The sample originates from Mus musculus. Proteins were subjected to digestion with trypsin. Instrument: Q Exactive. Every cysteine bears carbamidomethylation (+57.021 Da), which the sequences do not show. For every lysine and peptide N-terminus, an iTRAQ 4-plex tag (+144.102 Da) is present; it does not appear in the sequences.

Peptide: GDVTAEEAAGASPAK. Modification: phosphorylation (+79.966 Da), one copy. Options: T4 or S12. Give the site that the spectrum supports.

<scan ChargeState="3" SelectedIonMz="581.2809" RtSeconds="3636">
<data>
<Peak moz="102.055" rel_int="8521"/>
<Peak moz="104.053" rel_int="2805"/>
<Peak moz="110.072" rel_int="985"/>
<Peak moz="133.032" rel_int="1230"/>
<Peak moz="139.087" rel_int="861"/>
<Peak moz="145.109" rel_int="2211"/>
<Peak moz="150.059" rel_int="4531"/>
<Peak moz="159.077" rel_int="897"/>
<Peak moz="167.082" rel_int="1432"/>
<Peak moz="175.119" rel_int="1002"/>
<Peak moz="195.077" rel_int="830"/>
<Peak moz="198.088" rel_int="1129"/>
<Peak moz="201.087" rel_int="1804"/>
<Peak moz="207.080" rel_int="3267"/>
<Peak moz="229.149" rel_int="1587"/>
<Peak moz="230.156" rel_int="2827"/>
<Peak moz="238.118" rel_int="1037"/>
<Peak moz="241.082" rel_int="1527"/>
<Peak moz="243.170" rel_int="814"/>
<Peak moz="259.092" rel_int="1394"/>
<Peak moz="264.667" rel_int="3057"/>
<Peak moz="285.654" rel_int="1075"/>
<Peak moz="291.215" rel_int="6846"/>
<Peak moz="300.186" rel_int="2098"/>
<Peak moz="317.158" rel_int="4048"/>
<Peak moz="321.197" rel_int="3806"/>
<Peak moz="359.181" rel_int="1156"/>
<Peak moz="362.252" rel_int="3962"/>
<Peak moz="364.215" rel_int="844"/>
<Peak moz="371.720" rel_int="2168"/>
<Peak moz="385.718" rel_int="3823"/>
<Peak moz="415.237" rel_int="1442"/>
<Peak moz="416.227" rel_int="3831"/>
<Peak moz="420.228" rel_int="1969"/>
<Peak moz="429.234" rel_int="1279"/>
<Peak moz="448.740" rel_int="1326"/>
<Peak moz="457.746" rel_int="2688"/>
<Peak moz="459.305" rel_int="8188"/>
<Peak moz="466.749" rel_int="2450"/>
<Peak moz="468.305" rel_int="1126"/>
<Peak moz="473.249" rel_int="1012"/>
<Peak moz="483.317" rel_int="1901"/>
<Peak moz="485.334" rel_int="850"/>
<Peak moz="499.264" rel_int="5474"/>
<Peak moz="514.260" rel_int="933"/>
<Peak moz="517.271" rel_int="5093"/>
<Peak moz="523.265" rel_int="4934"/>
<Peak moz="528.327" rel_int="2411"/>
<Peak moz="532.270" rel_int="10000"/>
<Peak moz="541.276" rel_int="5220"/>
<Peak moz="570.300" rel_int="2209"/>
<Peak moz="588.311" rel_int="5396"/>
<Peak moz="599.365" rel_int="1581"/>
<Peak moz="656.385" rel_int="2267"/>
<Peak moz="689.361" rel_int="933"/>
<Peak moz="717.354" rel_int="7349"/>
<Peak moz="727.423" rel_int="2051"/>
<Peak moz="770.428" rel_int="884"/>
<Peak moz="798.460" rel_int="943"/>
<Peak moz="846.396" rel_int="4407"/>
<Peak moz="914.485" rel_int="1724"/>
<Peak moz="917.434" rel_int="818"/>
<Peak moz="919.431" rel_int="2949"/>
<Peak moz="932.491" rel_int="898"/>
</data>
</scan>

When tested against b4+ at 517.271, b5+ at 588.311 and b6+ at 717.354, the placement at S12 holds and the placement at T4 does not. The modified site is S12, giving GDVTAEEAAGAS(+79.97)PAK.

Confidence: 99%
Explained peaks: y1+ at 291.215, y2+ at 362.252, y3+ at 459.305, y3++ at 230.156, b2+ at 317.158, b3+ at 416.227, b4+ at 517.271, b5+ at 588.311, b6+ at 717.354, b7+ at 846.396, b8+ at 917.434, y4-H3PO4+ at 528.327, y4-H3PO4++ at 264.667, y5-H3PO4+ at 599.365, y5-H3PO4++ at 300.186, y6-H3PO4+ at 656.385, y7-H3PO4+ at 727.423, y7-H3PO4++ at 364.215, y8-H3PO4+ at 798.460, b4-H2O+ at 499.264, b5-H2O+ at 570.300, a6+ at 689.361, AE internal at 201.087, EE-H2O internal at 241.082, EE internal at 259.092, immonium E at 102.055, intact tag at 145.109